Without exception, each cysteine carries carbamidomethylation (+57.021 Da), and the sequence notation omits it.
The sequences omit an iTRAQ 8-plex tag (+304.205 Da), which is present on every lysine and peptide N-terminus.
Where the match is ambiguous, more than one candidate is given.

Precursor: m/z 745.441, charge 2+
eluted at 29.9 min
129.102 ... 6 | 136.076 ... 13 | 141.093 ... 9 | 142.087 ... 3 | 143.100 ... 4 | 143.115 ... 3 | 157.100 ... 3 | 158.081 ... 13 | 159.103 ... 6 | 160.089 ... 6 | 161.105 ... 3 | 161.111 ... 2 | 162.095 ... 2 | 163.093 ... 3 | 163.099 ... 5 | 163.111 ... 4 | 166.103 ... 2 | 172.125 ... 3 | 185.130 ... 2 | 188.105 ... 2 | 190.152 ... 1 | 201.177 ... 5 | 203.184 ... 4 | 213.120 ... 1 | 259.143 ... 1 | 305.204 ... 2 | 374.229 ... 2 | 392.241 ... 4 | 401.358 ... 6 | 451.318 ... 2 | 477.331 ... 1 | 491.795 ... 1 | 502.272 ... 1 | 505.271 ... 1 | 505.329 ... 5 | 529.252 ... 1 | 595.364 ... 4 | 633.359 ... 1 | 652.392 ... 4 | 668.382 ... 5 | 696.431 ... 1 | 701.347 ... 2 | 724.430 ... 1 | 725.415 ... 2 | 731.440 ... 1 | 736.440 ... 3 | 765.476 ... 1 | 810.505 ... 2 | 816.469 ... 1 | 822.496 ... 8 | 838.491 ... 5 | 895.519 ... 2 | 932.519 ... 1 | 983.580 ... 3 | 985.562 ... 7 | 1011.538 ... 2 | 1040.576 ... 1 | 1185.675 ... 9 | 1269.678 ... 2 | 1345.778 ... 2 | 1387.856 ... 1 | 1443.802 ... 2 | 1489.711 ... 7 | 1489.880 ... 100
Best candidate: SLYGLGGSK [very high]
PTMs: only the fixed ones; Intensity explained: 53%; Cleavages seen: 7 of 8; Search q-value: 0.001; Precursor neutral mass: 1488.867 Da
Fragment assignments:
129.102 ... 6 <?> | 136.076 ... 13 <imm Y> | 141.093 ... 9 <?> | 142.087 ... 3 <?> | 143.100 ... 4 <?> | 143.115 ... 3 <?> | 157.100 ... 3 <?> | 158.081 ... 13 <?> | 159.103 ... 6 <?> | 160.089 ... 6 <?> | 161.105 ... 3 <?> | 161.111 ... 2 <?> | 162.095 ... 2 <?> | 163.093 ... 3 <?> | 163.099 ... 5 <?> | 163.111 ... 4 <?> | 166.103 ... 2 <?> | 172.125 ... 3 <?> | 185.130 ... 2 <?> | 188.105 ... 2 <?> | 190.152 ... 1 <?> | 201.177 ... 5 <?> | 203.184 ... 4 <?> | 213.120 ... 1 <?> | 259.143 ... 1 <?> | 305.204 ... 2 <?> | 374.229 ... 2 <?> | 392.241 ... 4 <b1> | 401.358 ... 6 <?> | 451.318 ... 2 <y1> | 477.331 ... 1 <a2> | 491.795 ... 1 <?> | 502.272 ... 1 <?> | 505.271 ... 1 <?> | 505.329 ... 5 <b2> | 529.252 ... 1 <?> | 595.364 ... 4 <y3> | 633.359 ... 1 <?> | 652.392 ... 4 <y4> | 668.382 ... 5 <b3> | 696.431 ... 1 <?> | 701.347 ... 2 <?> | 724.430 ... 1 <?> | 725.415 ... 2 <b4> | 731.440 ... 1 <?> | 736.440 ... 3 <parent-H2O 2+> | 765.476 ... 1 <y5> | 810.505 ... 2 <a5> | 816.469 ... 1 <?> | 822.496 ... 8 <y6> | 838.491 ... 5 <b5> | 895.519 ... 2 <b6> | 932.519 ... 1 <?> | 983.580 ... 3 <?> | 985.562 ... 7 <y7> | 1011.538 ... 2 <?> | 1040.576 ... 1 <?> | 1185.675 ... 9 <?> | 1269.678 ... 2 <?> | 1345.778 ... 2 <?> | 1387.856 ... 1 <?> | 1443.802 ... 2 <?> | 1489.711 ... 7 <?> | 1489.880 ... 100 <parent>

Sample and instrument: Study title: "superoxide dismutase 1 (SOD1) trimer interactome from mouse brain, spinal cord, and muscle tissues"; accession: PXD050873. Biological source: Mus musculus. Conditions of this sample: genotype: wild type; material: skeletal muscle; extract: bead-bound proteins from SOD1 pull-down. Digestion protease: trypsin. The instrument was 5800 TOF/TOF.